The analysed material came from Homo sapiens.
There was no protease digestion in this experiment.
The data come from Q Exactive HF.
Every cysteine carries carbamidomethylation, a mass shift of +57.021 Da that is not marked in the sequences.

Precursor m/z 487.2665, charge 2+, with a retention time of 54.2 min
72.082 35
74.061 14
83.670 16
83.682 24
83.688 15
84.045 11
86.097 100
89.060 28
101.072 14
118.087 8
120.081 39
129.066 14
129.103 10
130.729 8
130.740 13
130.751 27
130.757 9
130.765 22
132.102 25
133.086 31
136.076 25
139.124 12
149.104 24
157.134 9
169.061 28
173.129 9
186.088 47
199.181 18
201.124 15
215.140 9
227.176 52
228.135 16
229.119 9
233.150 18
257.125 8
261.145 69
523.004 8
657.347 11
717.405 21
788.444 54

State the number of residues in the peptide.
9 residues long.

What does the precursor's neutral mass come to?
972.518 Da = 2 × (m/z − 1.00728).

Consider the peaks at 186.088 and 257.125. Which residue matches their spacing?
gap=71.037; residue=alanine (A); residue mass=71.037

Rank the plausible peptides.
GQAWRAATL
Conf.: probable, 95%

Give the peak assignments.
86.097 (imm(L/I)) | 788.444 (y7) | 186.088 (b2) | 169.061 (b2-NH3) | 132.102 (y1) | 717.405 (y6) | 233.150 (y2) | 74.061 (imm(T)) | 101.072 (imm(Q)) | 84.045 (imm(Q-NH3)) | 215.140 (y2-H2O) | 257.125 (b3)